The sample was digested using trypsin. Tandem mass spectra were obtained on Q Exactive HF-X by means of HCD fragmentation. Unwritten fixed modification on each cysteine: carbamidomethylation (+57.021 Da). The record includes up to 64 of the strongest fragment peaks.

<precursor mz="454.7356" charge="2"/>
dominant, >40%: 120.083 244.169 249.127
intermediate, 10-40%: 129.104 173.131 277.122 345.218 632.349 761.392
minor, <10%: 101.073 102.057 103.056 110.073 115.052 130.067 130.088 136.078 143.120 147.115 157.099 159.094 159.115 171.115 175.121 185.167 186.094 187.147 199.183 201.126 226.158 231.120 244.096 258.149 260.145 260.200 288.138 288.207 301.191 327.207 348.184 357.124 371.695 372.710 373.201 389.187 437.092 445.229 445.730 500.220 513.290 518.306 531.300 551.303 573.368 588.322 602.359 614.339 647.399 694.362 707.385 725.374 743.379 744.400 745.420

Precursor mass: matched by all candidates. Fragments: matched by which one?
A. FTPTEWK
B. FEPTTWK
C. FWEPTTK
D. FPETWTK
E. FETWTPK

E.

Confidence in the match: secure, 99%
Explained peaks: Imm-F = 120.08, y2 = 244.17, a2 = 249.13, y5 = 632.35, b2 = 277.12, y6 = 761.39, y3 = 345.22, y1-18 = 129.10, y1 = 147.12, y6-18 = 743.38, y2-18 = 226.16, y5-18 = 614.34, Imm-E = 102.06, TW internal = 288.14, y1-17 = 130.09, Imm-W = 159.09, y4 = 531.30, precursor-18^2 = 445.73, y4-18 = 513.29, y3-18 = 327.21, TWT internal = 389.19